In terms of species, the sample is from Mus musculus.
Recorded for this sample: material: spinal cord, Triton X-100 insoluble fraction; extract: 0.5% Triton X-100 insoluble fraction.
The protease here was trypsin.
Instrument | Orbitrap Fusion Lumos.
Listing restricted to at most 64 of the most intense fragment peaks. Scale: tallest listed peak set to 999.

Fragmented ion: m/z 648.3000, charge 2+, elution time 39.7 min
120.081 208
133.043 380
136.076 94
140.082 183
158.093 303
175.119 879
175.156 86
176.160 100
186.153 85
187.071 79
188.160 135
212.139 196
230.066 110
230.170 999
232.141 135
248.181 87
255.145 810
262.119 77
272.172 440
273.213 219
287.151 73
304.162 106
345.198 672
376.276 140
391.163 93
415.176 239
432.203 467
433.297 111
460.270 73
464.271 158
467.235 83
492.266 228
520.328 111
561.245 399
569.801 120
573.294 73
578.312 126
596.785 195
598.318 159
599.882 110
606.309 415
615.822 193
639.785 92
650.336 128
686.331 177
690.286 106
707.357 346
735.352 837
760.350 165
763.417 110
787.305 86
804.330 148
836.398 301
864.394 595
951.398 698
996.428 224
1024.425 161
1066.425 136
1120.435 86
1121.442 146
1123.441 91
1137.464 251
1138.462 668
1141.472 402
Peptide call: [+229.1629]-DFNEEC[+57.0215]PR
How sure: confident
Also possible: none close
Mods: a TMT 6/10/11-plex tag on the N-terminus and carbamidomethylation on C6 | Formula: C51[13C]4H83N14[15N]O19S | Theoretical neutral mass: 1294.5815 Da | Precursor error: +3.1 ppm | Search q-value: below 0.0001 | Source protein: Scaffold protein ILK (Ilk, O55222) | Species: Mus musculus | Measured neutral mass: 1294.585 Da
Fragment assignments: 230.170 whole tag, 175.119 y1, 735.352 b4, 255.145 y2-NH3, 951.398 y7, 345.198 b1, 864.394 b5, 432.203 y3, 272.172 y2, 606.309 b3, 561.245 y4, 133.043 immonium C(cam), 707.357 a4, 158.093 y1-NH3, 836.398 a5, 415.176 y3-NH3, 492.266 b2, 996.428 a6, 120.081 immonium F, 1024.425 b6, 464.271 a2, 804.330 y6, 578.312 a3, 690.286 y5, 391.163 int FNE, 639.785 precursor-NH3^2, 787.305 y6-NH3, 262.119 int FN